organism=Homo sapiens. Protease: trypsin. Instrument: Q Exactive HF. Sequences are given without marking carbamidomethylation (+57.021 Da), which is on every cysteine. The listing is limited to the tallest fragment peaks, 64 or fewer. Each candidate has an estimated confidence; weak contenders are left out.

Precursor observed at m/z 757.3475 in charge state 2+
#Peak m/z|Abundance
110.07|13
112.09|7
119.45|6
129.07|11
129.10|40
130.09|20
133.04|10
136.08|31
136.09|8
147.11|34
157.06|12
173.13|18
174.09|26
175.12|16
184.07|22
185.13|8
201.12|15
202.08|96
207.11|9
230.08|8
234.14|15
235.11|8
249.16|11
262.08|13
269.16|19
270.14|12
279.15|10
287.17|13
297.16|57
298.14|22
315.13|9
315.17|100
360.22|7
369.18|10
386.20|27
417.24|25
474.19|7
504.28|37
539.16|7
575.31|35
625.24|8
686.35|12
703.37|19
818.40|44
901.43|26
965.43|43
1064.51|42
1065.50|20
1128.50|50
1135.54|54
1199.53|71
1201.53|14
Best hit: NSIAYM[+15.9949]DQASGNVK, 90%
Modified residues: oxidation on M6 | Theoretical neutral mass: 1512.6879 Da | Precursor error: -4.9 ppm | Intensity explained: 71% | Backbone bonds with an ion: 11 of 13 | From protein: Collagen alpha-1(III) chain (COL3A1, P02461) | Residues: 1374-1387 | Observed mass: 1512.680 Da | Residues the ladder does not order: N1-S2, N12-V13
Ions assigned: 315.17 (b3), 202.08 (b2), 1199.53 (y11), 297.16 (b3-H2O), 1128.50 (y10), 818.40 (y8), 965.43 (y9), 129.10 (y1-H2O), 504.28 (y5), 575.31 (y6), 147.11 (y1), 136.08 (imm(Y)), 386.20 (b4), 174.09 (a2), 417.24 (y4), 298.14 (b3-NH3), 184.07 (b2-H2O), 130.09 (y1-NH3), 703.37 (y7), 173.13 (int SI-CO), 201.12 (int SI), 287.17 (a3), 686.35 (y7-NH3), 369.18 (b4-NH3), 207.11 (int AY-CO), 185.13 (int IA), 235.11 (int AY), 360.22 (y3)